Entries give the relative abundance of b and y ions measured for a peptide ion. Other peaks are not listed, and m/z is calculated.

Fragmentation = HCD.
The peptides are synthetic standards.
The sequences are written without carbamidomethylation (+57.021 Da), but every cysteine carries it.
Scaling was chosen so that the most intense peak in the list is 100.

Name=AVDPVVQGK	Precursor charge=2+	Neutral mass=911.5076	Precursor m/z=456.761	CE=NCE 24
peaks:
147.11 ... 100 [y1]
171.11 ... 76 [b2]
286.14 ... 29 [b3]
314.19 ... 26 [y6++]
371.71 ... 38 [y7++]
627.38 ... 65 [y6]
742.41 ... 68 [y7]

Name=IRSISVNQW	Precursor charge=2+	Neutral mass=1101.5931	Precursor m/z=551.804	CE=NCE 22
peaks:
205.10 ... 76 [y1]
270.19 ... 8 [b2]
279.17 ... 1 [b5++]
328.71 ... 1 [b6++]
333.16 ... 25 [y2]
357.22 ... 2 [b3]
385.73 ... 20 [b7++]
447.20 ... 22 [y3]
449.76 ... 46 [b8++]
470.31 ... 31 [b4]
546.27 ... 3 [y4]
557.34 ... 21 [b5]
633.30 ... 7 [y5]
656.41 ... 77 [b6]
746.38 ... 1 [y6]
770.45 ... 59 [b7]
833.42 ... 2 [y7]
898.51 ... 100 [b8]

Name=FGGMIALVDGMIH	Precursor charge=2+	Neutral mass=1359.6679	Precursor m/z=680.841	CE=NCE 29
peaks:
156.08 ... 100 [y1]
205.10 ... 12 [b2]
262.12 ... 71 [b3]
269.16 ... 28 [y2]
393.16 ... 37 [b4]
400.20 ... 4 [y3]
457.22 ... 27 [y4]
506.24 ... 13 [b5]
572.25 ... 29 [y5]
577.28 ... 13 [b6]
671.32 ... 41 [y6]
690.36 ... 4 [b7]
784.40 ... 52 [y7]
855.44 ... 96 [y8]
968.52 ... 39 [y9]
1099.56 ... 6 [y10]
1156.59 ... 7 [y11]
1213.61 ... 7 [y12]

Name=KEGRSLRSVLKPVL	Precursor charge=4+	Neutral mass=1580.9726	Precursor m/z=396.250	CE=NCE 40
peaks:
132.10 ... 26 [y1]
231.17 ... 3 [y2]
258.14 ... 1 [b2]
328.22 ... 4 [y3]
336.20 ... 1 [b6++]
338.53 ... 1 [b9+++]
376.23 ... 1 [b10+++]
414.25 ... 2 [b7++]
442.29 ... 1 [y12+++]
451.28 ... 4 [b12+++]
457.76 ... 5 [b8++]
507.30 ... 7 [b9++]
563.84 ... 100 [b10++]
627.89 ... 16 [b11++]

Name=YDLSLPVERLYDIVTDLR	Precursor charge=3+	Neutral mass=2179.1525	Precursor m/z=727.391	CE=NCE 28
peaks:
279.10 ... 16 [b2]
288.20 ... 13 [y2]
392.18 ... 6 [b3]
479.21 ... 6 [b4]
716.43 ... 2 [y6]
794.94 ... 100 [y13++]
831.46 ... 6 [y7]
851.48 ... 16 [y14++]
895.00 ... 39 [y15++]
951.54 ... 26 [y16++]
1009.05 ... 10 [y17++]

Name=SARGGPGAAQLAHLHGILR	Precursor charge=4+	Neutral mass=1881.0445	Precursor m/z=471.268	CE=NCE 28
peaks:
159.08 ... 2 [b2]
175.12 ... 7 [y1]
215.11 ... 1 [b5++]
263.64 ... 3 [b6++]
288.20 ... 4 [y2]
292.15 ... 10 [b7++]
298.19 ... 4 [y5++]
315.18 ... 3 [b3]
327.67 ... 39 [b8++]
343.88 ... 5 [y9+++]
354.73 ... 2 [y6++]
363.19 ... 24 [b9++]
372.20 ... 2 [b4]
386.57 ... 5 [y10+++]
401.29 ... 2 [y3]
410.25 ... 18 [y11+++]
423.26 ... 30 [y7++]
427.22 ... 10 [b10++]
429.22 ... 25 [b5]
433.93 ... 7 [y12+++]
458.31 ... 19 [y4]
458.78 ... 61 [y8++]
483.76 ... 4 [b11++]
485.28 ... 7 [y14+++]
494.60 ... 2 [b16+++]
515.32 ... 100 [y9++]
579.35 ... 57 [y10++]
583.29 ... 61 [b7]
587.81 ... 3 [b13++]
595.37 ... 31 [y5]
599.01 ... 3 [y18+++]
614.87 ... 61 [y11++]
644.35 ... 2 [b14++]
650.39 ... 14 [y12++]
654.33 ... 92 [b8]
678.90 ... 23 [y13++]
708.45 ... 22 [y6]
725.37 ... 27 [b9]
845.51 ... 7 [y7]
853.43 ... 16 [b10]
916.55 ... 7 [y8]
1029.63 ... 3 [y9]

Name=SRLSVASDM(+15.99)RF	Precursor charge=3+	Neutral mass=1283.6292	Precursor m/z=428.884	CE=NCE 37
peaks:
166.09 ... 31 [y1]
222.63 ... 2 [b4++]
235.12 ... 4 [y3++]
244.14 ... 22 [b2]
322.19 ... 13 [y2]
336.14 ... 2 [y5++]
357.22 ... 14 [b3]
444.26 ... 100 [b4]
469.22 ... 42 [y3]
521.26 ... 5 [y9++]
543.32 ... 66 [b5]
584.25 ... 19 [y4]
614.36 ... 20 [b6]
671.28 ... 23 [y5]
742.32 ... 8 [y6]

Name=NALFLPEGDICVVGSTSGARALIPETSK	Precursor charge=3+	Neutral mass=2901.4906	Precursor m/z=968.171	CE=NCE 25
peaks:
147.11 ... 1 [y1]
186.09 ... 9 [b2]
234.14 ... 1 [y2]
299.17 ... 39 [b3]
335.19 ... 2 [y3]
446.24 ... 30 [b4]
559.32 ... 9 [b5]
561.29 ... 21 [y5]
674.37 ... 1 [y6]
737.90 ... 2 [y15++]
787.43 ... 2 [y16++]
836.97 ... 1 [y17++]
916.98 ... 3 [y18++]
973.52 ... 6 [y19++]
1014.59 ... 1 [y9]
1031.04 ... 1 [y20++]
1059.55 ... 6 [y21++]
1115.07 ... 1 [b22++]
1124.07 ... 6 [y22++]
1171.61 ... 1 [b23++]
1172.59 ... 100 [y23++]
1220.14 ... 1 [b24++]
1229.14 ... 18 [y24++]
1302.67 ... 15 [y25++]
1330.73 ... 1 [y13]
1359.21 ... 1 [y26++]
1474.79 ... 3 [y15]
1573.85 ... 2 [y16]
1672.92 ... 1 [y17]
1832.95 ... 1 [y18]

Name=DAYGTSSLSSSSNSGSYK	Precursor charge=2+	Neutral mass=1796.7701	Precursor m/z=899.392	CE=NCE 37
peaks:
147.11 ... 18 [y1]
187.07 ... 18 [b2]
310.18 ... 24 [y2]
350.13 ... 18 [b3]
397.21 ... 23 [y3]
407.16 ... 15 [b4]
454.23 ... 34 [y4]
508.20 ... 4 [b5]
541.26 ... 45 [y5]
655.30 ... 26 [y6]
742.34 ... 29 [y7]
829.37 ... 37 [y8]
916.40 ... 46 [y9]
1003.43 ... 100 [y10]
1116.52 ... 30 [y11]
1203.55 ... 27 [y12]
1290.58 ... 23 [y13]
1391.63 ... 7 [y14]
1448.65 ... 13 [y15]

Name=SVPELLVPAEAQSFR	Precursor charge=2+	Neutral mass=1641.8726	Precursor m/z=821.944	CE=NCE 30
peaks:
175.12 ... 1 [y1]
187.11 ... 1 [b2]
322.19 ... 1 [y2]
409.22 ... 1 [y3]
413.20 ... 1 [b4]
502.76 ... 1 [y9++]
526.29 ... 2 [b5]
537.28 ... 1 [y4]
608.32 ... 2 [y5]
639.37 ... 4 [b6]
728.89 ... 5 [y13++]
737.36 ... 1 [y6]
738.44 ... 1 [b7]
808.39 ... 2 [y7]
905.45 ... 100 [y8]
1004.52 ... 22 [y9]
1117.60 ... 12 [y10]
1230.68 ... 4 [y11]
1359.73 ... 2 [y12]
1456.78 ... 3 [y13]

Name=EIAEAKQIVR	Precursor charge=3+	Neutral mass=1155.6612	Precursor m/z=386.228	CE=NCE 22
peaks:
175.12 ... 4 [y1]
194.14 ... 1 [y3++]
243.13 ... 2 [b2]
274.19 ... 11 [y2]
322.22 ... 6 [y5++]
357.73 ... 44 [y6++]
387.27 ... 12 [y3]
422.26 ... 22 [y7++]
457.77 ... 100 [y8++]
514.32 ... 3 [y9++]
515.33 ... 11 [y4]
642.35 ... 1 [b6]
643.42 ... 1 [y5]
714.46 ... 3 [y6]

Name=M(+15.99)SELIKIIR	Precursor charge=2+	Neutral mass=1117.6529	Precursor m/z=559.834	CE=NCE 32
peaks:
175.12 ... 100 [y1]
235.07 ... 31 [b2]
288.20 ... 15 [y2]
364.12 ... 36 [b3]
401.29 ... 32 [y3]
442.80 ... 14 [y7++]
477.20 ... 13 [b4]
486.32 ... 16 [y8++]
529.38 ... 58 [y4]
642.47 ... 56 [y5]
755.55 ... 46 [y6]
884.59 ... 23 [y7]
971.62 ... 27 [y8]

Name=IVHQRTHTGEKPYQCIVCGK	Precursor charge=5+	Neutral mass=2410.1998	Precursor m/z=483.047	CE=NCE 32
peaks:
147.11 ... 23 [y1]
182.59 ... 1 [y3++]
204.13 ... 39 [y2]
213.16 ... 9 [b2]
232.12 ... 5 [y4++]
350.22 ... 7 [b3]
364.16 ... 100 [y3]
387.20 ... 5 [b10+++]
436.75 ... 5 [b7++]
463.23 ... 95 [y4]
516.61 ... 6 [b13+++]
559.29 ... 14 [b14+++]
562.77 ... 2 [y9++]
576.32 ... 19 [y5]
580.30 ... 20 [b10++]
593.28 ... 4 [y15+++]
612.64 ... 21 [b15+++]
644.35 ... 6 [b11++]
650.33 ... 3 [b16+++]
688.00 ... 5 [y17+++]
736.35 ... 9 [y6]
770.37 ... 4 [y13++]
838.44 ... 4 [b14++]